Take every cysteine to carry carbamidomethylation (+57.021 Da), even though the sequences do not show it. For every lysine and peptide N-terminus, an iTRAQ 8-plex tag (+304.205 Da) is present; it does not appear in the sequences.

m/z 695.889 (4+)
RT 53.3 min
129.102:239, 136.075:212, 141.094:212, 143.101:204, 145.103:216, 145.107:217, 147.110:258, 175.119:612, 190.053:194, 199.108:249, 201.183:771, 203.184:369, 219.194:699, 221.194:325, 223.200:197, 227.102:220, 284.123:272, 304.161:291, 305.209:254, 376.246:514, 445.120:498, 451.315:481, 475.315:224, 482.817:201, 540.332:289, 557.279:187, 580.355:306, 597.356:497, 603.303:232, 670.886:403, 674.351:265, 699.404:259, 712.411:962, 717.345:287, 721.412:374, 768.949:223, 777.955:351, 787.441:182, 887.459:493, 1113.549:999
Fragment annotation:
175.119 → y1
304.161 → y2
603.303 → y5
717.345 → y6
887.459 → y8
1113.549 → y10
557.279 → y10++
376.246 → b1
475.315 → b2
482.817 → b4++
540.332 → b5++
597.356 → b6++
670.886 → b7++
721.412 → b8++
777.955 → b9++
712.411 → b8-H2O++
768.949 → b9-H2O++
199.108 → internal PE-CO
227.102 → internal PE
284.123 → internal PEG
305.209 → whole tag
Sequence: AVGKDNFTLIPEGINGIEER
Assignment confidence: 99%
Could also be: none
Mods: only the fixed ones; Molecular formula: C109[13C]14H202N32[15N]2O38; Bonds covered: 14 of 19; Source protein: Dihydropyrimidinase-related protein 4 (Dpysl4, Q62951); Residues: 334-353

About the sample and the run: The sample was taken from Rattus rattus. Conditions of this sample: material: INS-1E insulinoma cells; strain: INS-1E. Protein digestion was performed with trypsin. The fragmentation method was HCD, and the measurements were made on LTQ Orbitrap Velos.